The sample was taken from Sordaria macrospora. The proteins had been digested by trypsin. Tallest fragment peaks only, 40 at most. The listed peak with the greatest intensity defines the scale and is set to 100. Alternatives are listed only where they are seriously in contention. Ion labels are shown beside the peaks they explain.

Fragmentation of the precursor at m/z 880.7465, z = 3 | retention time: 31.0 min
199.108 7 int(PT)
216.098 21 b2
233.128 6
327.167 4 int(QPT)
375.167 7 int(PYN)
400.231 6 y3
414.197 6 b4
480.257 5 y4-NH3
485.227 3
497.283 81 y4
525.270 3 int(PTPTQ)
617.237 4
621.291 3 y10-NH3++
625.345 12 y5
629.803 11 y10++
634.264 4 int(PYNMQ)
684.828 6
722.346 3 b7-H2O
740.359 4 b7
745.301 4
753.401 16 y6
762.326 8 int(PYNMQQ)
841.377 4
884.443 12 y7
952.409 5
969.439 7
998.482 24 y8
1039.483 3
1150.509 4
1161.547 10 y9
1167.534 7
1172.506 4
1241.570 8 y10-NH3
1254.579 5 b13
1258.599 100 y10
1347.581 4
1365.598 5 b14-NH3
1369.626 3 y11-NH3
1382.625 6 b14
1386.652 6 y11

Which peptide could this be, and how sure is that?
1) SQPTPTQSAGNGQQPYNMQQPPQR (prob. 0.99)

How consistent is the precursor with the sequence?
Calculation gives m/z 880.7455, hence an error of +1.1 ppm.

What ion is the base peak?
m/z 1258.599 = y10; the last 10 residues (PYNMQQPPQR), charge 1+.

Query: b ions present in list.
b2, b4, b7, b13 and b14.